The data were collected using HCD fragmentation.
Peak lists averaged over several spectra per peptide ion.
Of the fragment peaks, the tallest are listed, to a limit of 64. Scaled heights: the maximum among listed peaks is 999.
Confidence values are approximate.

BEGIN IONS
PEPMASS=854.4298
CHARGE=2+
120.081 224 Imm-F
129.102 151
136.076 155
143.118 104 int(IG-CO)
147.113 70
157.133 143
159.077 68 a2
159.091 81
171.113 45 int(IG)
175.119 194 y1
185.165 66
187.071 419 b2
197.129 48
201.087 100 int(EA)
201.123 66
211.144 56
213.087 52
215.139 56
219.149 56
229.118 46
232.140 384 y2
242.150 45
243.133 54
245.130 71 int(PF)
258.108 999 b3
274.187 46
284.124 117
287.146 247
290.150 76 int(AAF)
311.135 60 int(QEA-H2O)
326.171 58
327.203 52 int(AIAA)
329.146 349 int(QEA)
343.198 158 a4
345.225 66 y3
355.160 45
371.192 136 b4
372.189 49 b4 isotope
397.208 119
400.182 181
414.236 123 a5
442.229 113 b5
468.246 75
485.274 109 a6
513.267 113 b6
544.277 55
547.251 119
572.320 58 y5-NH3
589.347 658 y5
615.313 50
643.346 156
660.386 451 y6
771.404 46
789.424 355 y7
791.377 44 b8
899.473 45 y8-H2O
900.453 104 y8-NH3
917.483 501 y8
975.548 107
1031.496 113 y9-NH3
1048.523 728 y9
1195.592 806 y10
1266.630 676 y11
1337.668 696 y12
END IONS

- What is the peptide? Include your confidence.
  GEAIAAFMQEAPFIGR
ID confidence: almost certain, 99%

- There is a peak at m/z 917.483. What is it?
  It is y8 at m/z 917.483: the last 8 residues (QEAPFIGR), charge 1+.

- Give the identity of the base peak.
  At m/z 258.108 the ion is b3, which denotes the first 3 residues (GEA), charge 1+.